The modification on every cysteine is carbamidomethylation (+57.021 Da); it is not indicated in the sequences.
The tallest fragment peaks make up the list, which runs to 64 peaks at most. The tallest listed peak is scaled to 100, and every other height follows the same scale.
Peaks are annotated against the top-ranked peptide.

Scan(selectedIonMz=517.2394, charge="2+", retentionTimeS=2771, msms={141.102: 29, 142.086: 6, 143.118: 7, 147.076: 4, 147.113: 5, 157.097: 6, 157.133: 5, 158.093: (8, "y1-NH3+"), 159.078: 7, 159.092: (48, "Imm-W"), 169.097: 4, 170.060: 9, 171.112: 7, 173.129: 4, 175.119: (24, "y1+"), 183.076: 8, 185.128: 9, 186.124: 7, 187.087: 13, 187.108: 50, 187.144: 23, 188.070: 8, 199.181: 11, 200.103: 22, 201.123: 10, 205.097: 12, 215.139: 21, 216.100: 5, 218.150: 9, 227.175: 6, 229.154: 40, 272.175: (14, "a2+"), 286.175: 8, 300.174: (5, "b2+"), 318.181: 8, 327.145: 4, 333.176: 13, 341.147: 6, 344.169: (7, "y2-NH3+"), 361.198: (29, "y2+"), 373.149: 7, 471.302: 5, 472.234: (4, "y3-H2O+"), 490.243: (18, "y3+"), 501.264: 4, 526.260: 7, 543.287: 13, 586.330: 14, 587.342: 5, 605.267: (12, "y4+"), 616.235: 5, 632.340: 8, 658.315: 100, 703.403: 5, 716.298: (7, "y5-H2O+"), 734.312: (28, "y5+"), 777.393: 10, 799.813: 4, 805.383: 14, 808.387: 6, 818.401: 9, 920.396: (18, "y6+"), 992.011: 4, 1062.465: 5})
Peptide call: LWEDEWR (firm, 99%)
Monoisotopic mass: 1032.4665 Da
Error: -2.2 ppm
Bonds covered: 6 of 6
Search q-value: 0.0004
From protein: Cyclin-dependent kinases regulatory subunit (MMYC01_204138, A0A175W9M0)
Position in protein: 77-83
Protein's organism: Madurella mycetomatis
Neutral mass: 1032.464 Da
Cleavage: one end was not made by the enzyme

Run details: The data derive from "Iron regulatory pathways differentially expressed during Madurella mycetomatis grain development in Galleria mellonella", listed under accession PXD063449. This one is from Madurella mycetomatis. Mycelia grown 7 days in iron-deplete medium, ground in liquid nitrogen, SDS lysis, FASP tryptic digest; 250 ng peptides on Dionex RSLCnano with Q Exactive, 2 h 13 min gradient, Top15 DDA; Proteome Discoverer search. The sample: strain: MM55; material: mycelia; treatment: iron limitation; time: 7 days; medium: iron-deplete yeast nitrogen base with glucose and glutamine, pH 6.5; extract: SDS lysate, FASP tryptic digest. The sample was digested using trypsin. The fragmentation method was HCD, and the measurements were made on Q Exactive.